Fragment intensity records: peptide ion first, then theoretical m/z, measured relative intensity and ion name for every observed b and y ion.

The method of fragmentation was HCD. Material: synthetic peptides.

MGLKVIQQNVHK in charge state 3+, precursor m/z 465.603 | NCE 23
147.11 5 y1
189.07 4 b2
249.15 1 y4²⁺
284.17 3 y2
302.15 1 b3
313.17 1 y5²⁺
321.70 1 b6²⁺
377.20 2 y6²⁺
383.24 2 y3
385.73 4 b7²⁺
430.25 1 b4
433.75 2 y7²⁺
449.76 2 b8²⁺
483.28 3 y8²⁺
497.28 6 y4
506.78 2 b9²⁺
529.32 3 b5
547.33 8 y9²⁺
556.32 1 b10²⁺
603.87 13 y10²⁺
624.85 8 b11²⁺
625.34 17 y5
632.38 100 y11²⁺
642.40 4 b6
753.40 3 y6
770.46 2 b7
866.48 2 y7
898.52 1 b8
965.55 1 y8
1012.56 1 b9
1111.63 1 b10

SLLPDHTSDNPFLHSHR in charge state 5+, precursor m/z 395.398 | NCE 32
156.59 4 y2²⁺
175.12 49 y1
200.11 8 y3²⁺
201.12 61 b2
268.64 56 y4²⁺
298.50 27 y7³⁺
312.18 22 y2
314.21 4 b3
325.18 23 y5²⁺
398.71 36 y6²⁺
399.21 100 y3
426.22 1 b8²⁺
447.24 49 y7²⁺
536.27 90 y4
605.29 2 y10²⁺
649.35 53 y5
796.42 20 y6
893.47 7 y7
966.45 5 b9

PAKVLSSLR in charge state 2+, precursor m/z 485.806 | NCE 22
169.10 25 b2
175.12 13 y1
297.19 53 b3
375.24 5 y3
396.26 57 b4
401.76 96 y7²⁺
437.28 40 y8²⁺
462.27 37 y4
509.34 18 b5
575.35 100 y5
596.38 5 b6
674.42 99 y6
802.51 41 y7
873.55 12 y8

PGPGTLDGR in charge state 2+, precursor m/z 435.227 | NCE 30
155.08 38 b2
175.12 20 y1
232.14 49 y2
309.16 4 b4
347.17 8 y3
358.19 100 y7²⁺
386.70 15 y8²⁺
460.25 18 y4
561.30 23 y5
618.32 60 y6
638.31 3 b7
715.37 54 y7
772.39 98 y8